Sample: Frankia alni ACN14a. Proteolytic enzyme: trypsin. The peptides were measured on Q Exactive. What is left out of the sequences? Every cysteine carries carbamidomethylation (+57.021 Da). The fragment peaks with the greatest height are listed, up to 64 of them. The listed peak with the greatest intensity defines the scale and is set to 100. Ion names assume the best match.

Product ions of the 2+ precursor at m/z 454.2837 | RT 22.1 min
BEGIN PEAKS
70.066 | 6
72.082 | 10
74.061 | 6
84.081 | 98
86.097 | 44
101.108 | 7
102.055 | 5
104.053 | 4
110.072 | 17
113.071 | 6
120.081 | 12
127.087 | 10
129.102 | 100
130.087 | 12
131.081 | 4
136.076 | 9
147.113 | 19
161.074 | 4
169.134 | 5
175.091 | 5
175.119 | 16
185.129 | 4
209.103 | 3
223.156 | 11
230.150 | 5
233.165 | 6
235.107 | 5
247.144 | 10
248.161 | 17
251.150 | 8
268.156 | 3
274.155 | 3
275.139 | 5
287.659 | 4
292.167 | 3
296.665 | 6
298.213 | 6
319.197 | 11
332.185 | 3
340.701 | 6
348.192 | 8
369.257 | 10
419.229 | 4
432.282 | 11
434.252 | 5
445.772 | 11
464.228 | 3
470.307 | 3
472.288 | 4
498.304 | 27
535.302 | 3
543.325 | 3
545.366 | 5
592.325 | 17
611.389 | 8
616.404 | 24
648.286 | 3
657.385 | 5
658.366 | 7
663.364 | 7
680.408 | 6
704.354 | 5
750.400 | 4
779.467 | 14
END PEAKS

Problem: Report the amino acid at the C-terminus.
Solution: Lysine [K].

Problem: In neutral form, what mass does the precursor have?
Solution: It is 906.553 Da, since (m/z − 1.00728) × 2 gives that value.

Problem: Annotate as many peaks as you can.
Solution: y1 = 147.11, y2 = 248.16, y3 = 319.20, y4 = 432.28, y5 = 545.37, y6 = 616.40, y7 = 779.47, b2 = 292.17, y1-H2O = 129.10, y1-NH3 = 130.09, y2-H2O = 230.15, b2-H2O = 274.16, b2-NH3 = 275.14, a1 = 101.11, parent-NH3²⁺ = 445.77, int(AIL) = 298.21, int(YAI) = 348.19, T immonium = 74.06, K-NH3 immonium = 84.08, L/I immonium = 86.10, Y immonium = 136.08

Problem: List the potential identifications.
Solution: {"KYAILATK": "99%"}

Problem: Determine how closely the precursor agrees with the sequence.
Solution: The m/z should be 454.2842 in theory, so the error is -1.1 ppm.